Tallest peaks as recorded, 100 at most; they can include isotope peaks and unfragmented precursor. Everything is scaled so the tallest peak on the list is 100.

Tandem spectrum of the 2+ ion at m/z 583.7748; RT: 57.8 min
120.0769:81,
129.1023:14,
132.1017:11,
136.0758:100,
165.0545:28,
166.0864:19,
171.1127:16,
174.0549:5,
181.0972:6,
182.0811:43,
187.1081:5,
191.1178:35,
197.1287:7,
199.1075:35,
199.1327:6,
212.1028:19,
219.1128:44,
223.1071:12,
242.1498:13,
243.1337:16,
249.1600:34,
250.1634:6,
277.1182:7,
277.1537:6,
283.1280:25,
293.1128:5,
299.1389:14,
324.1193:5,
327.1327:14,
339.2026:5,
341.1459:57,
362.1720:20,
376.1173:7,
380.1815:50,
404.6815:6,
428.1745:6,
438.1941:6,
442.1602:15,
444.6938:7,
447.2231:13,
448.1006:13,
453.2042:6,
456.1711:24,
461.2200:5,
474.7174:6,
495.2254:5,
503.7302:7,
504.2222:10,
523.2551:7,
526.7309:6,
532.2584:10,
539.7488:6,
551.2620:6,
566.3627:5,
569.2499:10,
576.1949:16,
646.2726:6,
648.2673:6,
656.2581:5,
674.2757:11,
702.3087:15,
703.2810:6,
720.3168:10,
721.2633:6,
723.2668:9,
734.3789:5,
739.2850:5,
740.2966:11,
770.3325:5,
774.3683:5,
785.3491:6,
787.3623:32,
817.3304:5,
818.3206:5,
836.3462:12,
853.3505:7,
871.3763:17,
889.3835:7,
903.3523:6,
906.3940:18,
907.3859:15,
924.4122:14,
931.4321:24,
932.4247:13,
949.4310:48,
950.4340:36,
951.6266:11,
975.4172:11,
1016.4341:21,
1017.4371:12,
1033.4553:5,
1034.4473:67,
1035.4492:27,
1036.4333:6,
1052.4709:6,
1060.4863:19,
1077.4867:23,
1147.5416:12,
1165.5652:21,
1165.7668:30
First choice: FAIDPNEPTY
Probability: 99%
Mods: none
Elemental formula: C54H75N11O18
Theoretical neutral mass: 1165.5292 Da
Precursor error: +5.0 ppm
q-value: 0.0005
From protein: Inhibitor of growth protein 2 (ING2, Q9H160)
Protein positions: 205-214
Species: Homo sapiens
Measured neutral mass: 1165.535 Da
Fragment assignments: Y immonium at 136.0758, y1 at 182.0811, a2 at 191.1178, b2 at 219.1128, y2 at 283.1280, int PNE at 341.1459, y3-H2O at 362.1720, y3 at 380.1815, b4 at 447.2231, int DPNE at 456.1711, y6-H2O at 702.3087, y6 at 720.3168, b7-NH3 at 770.3325, b7 at 787.3623, y7-H2O at 817.3304, y7-NH3 at 818.3206

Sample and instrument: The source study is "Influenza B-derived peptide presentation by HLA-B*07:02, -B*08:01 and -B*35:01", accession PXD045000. The sample comes from Homo sapiens. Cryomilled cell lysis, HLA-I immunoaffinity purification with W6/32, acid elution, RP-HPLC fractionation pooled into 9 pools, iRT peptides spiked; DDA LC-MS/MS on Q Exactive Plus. Experimental condition: strain: C1R.B*35:01; material: B-lymphoblastoid cells; genotype: transfected with HLA-B*35:01; treatment: uninfected; extract: HLA class I peptides immunopurified with W6/32 antibody; fraction: pool 7. Digestion: none; peptides measured without protease treatment.